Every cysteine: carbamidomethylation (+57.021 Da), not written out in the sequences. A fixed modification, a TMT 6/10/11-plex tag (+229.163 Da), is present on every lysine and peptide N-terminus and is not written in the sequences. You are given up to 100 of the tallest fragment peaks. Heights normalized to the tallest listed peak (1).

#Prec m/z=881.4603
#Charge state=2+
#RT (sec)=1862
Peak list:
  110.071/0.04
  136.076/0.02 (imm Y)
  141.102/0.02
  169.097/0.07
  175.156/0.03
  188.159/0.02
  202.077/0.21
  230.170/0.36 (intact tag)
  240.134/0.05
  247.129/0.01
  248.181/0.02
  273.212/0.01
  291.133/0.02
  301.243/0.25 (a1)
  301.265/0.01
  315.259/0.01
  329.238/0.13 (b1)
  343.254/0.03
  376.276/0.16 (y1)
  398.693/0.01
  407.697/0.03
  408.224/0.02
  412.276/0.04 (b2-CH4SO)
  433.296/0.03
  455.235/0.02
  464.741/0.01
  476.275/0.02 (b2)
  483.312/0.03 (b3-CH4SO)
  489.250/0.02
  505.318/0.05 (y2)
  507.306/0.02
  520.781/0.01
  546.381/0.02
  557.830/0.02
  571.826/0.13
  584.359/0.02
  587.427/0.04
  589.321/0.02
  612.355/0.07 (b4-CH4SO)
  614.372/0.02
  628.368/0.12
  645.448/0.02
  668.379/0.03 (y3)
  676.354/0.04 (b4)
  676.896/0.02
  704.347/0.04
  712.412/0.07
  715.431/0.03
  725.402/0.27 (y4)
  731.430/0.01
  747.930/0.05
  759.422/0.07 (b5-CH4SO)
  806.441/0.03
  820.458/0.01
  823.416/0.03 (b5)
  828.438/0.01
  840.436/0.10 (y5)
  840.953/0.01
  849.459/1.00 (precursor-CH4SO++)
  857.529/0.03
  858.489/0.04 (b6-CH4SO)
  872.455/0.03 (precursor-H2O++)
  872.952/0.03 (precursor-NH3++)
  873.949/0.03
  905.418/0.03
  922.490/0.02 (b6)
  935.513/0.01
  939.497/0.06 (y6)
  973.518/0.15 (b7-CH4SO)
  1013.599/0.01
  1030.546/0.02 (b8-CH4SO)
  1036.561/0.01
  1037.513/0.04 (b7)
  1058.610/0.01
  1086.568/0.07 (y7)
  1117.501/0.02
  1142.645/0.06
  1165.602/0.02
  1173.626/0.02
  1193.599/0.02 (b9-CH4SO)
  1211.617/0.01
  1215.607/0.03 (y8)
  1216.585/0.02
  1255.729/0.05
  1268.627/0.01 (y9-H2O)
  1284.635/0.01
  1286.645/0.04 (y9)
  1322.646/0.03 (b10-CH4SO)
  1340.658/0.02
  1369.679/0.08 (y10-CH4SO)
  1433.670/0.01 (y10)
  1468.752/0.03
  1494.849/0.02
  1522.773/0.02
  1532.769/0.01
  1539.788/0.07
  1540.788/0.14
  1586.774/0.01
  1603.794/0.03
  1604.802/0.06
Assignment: VM[+15.9949]AEFVDGYEK (99%)
PTMs: oxidation on M2
Formula: C74[13C]8H126N14[15N]2O24S
Calculated monoisotopic mass: 1760.9061 Da
Mass error: -0.0 ppm
Explained intensity: 61%
Measured neutral mass: 1760.906 Da
Residues whose order the peaks leave open: none

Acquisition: Organism of origin: Chryseobacterium sp. P567. Recorded for this sample: strain: WX1; material: cells; time: 24 h; medium: doxycycline degradation medium. Digestion protease: trypsin. These are HCD spectra acquired on Orbitrap Exploris 480.